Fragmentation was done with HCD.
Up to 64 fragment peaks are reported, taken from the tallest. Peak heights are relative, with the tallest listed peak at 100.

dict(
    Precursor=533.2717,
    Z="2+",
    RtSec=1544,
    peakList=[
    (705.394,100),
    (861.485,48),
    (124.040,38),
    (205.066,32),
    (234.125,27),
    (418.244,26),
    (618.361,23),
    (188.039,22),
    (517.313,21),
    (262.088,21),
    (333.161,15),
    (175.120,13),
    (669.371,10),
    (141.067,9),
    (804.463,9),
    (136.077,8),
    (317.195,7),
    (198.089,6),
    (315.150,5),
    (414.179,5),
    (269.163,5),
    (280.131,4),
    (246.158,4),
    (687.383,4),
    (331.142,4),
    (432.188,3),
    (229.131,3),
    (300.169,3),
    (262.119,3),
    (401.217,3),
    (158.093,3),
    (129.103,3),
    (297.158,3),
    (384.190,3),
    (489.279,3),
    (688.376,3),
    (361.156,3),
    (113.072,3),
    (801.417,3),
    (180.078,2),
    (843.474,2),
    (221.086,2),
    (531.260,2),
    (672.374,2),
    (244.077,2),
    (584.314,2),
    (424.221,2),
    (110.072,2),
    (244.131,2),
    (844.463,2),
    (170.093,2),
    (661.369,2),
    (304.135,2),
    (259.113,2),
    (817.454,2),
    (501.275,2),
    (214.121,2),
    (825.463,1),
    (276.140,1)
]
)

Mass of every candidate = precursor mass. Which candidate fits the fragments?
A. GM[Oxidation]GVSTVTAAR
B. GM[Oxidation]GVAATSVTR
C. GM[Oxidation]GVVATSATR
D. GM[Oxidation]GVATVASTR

Answer: A, GM[Oxidation]GVSTVTAAR. b and y ions matched: 12 for A, 8 for B, 8 for C and 8 for D.

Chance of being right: 99%
Interpreted peaks:
| m/z | ion |
|---|---|
| 175.120 | y(1) |
| 246.158 | y(2) |
| 317.195 | y(3) |
| 418.244 | y(4) |
| 517.313 | y(5) |
| 618.361 | y(6) |
| 705.394 | y(7) |
| 804.463 | y(8) |
| 861.485 | y(9) |
| 205.066 | b(2) |
| 262.088 | b(3) |
| 361.156 | b(4) |
| 158.093 | y(1)-NH3 |
| 229.131 | y(2)-NH3 |
| 300.169 | y(3)-NH3 |
| 401.217 | y(4)-NH3 |
| 687.383 | y(7)-H2O |
| 843.474 | y(9)-H2O |
| 844.463 | y(9)-NH3 |
| 141.067 | b(2)-CH4SO |
| 198.089 | b(3)-CH4SO |
| 244.077 | b(3)-H2O |
| 297.158 | b(4)-CH4SO |
| 384.190 | b(5)-CH4SO |
| 333.161 | a(4) |
| 501.275 | p-CH4SO^2+ |
| 244.131 | internal GVS |
| 304.135 | internal M[Oxidation]GV |